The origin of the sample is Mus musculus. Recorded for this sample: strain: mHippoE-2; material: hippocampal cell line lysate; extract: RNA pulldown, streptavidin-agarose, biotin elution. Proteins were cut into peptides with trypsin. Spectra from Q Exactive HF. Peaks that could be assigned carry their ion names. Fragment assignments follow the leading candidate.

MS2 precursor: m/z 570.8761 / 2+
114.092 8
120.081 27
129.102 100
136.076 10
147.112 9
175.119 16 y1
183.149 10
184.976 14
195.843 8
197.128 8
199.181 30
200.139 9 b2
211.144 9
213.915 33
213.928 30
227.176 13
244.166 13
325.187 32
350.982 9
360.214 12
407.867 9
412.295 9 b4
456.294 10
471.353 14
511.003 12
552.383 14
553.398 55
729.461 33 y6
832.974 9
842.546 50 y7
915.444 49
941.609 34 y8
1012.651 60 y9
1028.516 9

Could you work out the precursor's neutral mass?
First m/z − 1.00728, then × 2: 1139.738 Da.

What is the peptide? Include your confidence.
KAVLTNILLR
Match confidence: very strong, 99%